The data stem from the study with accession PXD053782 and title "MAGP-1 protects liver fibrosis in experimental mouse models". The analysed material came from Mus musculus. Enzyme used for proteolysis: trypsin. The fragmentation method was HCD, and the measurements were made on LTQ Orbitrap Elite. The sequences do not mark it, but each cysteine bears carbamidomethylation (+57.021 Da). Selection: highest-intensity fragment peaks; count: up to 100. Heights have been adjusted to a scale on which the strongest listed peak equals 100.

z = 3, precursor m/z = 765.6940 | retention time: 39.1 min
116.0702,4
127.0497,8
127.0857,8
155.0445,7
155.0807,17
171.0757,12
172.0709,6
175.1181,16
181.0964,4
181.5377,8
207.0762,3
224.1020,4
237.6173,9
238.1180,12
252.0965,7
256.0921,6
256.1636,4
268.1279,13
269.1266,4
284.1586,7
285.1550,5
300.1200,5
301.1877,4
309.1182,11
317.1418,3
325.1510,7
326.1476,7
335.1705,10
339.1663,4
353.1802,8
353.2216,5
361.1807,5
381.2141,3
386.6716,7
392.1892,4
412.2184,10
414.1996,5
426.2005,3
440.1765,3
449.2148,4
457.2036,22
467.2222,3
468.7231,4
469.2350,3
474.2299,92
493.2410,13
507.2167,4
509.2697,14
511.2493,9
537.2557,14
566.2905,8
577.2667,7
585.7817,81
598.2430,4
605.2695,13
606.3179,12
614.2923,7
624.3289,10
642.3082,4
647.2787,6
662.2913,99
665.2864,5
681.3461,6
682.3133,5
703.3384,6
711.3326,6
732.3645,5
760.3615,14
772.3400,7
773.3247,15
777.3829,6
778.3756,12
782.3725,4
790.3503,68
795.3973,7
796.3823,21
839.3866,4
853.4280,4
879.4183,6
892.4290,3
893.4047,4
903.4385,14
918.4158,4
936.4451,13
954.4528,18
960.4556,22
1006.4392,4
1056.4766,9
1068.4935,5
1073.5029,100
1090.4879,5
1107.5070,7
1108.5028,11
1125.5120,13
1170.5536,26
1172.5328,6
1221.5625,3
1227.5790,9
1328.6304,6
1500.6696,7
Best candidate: GNPGPTGTIGDTGPP[Oxidation]GLQGMP[Oxidation]GER, 90%
PTMs: oxidation on P15 and oxidation on P21
Formula: C94H151N29O36S
Precursor mass error: +0.2 ppm
Intensity explained: 74%
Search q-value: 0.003
From protein: Collagen alpha-2(V) chain (Col5a2, Q3U962)
Protein positions: 742-765
Protein's organism: Mus musculus
Fragment annotation: 1073.5029 is y10+; 662.2913 is y6+; 474.2299 is y4+; 585.7817 is y11++; 790.3503 is y7+; 1170.5536 is y11+; 457.2036 is y4-NH3+; 960.4556 is y9+; 155.0807 is internal PG; 175.1181 is y1+; 773.3247 is y7-NH3+; 903.4385 is y8+; 509.2697 is internal PP[Oxidation]GLQ; 537.2557 is y10++; 1125.5120 is b13+; 605.2695 is y5+; 268.1279 is internal GPP[Oxidation]; 778.3756 is b9-NH3+; 171.0757 is internal P[Oxidation]G; 309.1182 is b4-NH3+; 412.2184 is internal P[Oxidation]GLQ; 237.6173 is y4++; 511.2493 is internal PGPTGT; 1056.4766 is y10-NH3+; 1227.5790 is y12+; 127.0857 is internal PG-CO; 566.2905 is internal PP[Oxidation]GLQG; 353.1802 is internal PGPT; 577.2667 is y11-NH3++; 1107.5070 is b13-H2O+; 795.3973 is b9+; 772.3400 is y7-H2O+; 284.1586 is internal P[Oxidation]GL; 155.0445 is b2-NH3+; 386.6716 is y7-H2O++; 326.1476 is b4+; 252.0965 is b3-NH3+; 1500.6696 is y15+; 325.1510 is internal GPP[Oxidation]G; 614.2923 is y12++; 777.3829 is b9-H2O+; 172.0709 is b2+; 1328.6304 is y13+; 361.1807 is y3+; 682.3133 is b8+; 665.2864 is b8-NH3+; 300.1200 is internal P[Oxidation]GE; 1068.4935 is b12+; 181.0964 is y3++; 507.2167 is b6-NH3+; 269.1266 is b3+; 381.2141 is internal PP[Oxidation]GL